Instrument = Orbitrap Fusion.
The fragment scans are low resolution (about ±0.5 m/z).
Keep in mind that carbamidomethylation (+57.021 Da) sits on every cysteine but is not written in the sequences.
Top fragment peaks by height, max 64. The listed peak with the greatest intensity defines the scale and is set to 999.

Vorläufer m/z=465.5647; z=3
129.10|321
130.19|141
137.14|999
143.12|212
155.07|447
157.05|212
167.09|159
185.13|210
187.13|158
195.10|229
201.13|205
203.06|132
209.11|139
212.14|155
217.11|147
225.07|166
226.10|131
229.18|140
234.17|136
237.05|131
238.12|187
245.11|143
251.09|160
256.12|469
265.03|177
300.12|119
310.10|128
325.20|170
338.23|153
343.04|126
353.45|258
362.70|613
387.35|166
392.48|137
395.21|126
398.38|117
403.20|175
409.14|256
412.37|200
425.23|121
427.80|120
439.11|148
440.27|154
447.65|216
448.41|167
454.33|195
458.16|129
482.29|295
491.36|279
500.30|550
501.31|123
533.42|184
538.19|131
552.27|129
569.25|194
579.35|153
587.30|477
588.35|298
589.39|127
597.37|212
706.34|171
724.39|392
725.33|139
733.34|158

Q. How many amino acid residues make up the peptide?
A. It contains 13 residues.

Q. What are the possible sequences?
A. NPSDSAVHSPFTK(+8) [99%]

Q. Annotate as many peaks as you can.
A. 137.14 is y1-18, 362.70 is y6(2+), 500.30 is y4, 587.30 is y5, 256.12 is y2, 155.07 is y1, 724.39 is y6, 482.29 is y4-18 or y9-18(2+), 491.36 is y9(2+), 195.10 is b2-17, 412.37 is y7(2+), 569.25 is y5-18, 238.12 is y2-18, 403.20 is y3, 212.14 is b2, 725.33 is y6 13C, 501.31 is y4 13C

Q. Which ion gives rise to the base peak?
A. The peak at m/z 137.14 is assigned to y1-18, which represents the last residue (K), charge 1+ after loss of water.

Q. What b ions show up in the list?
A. b2.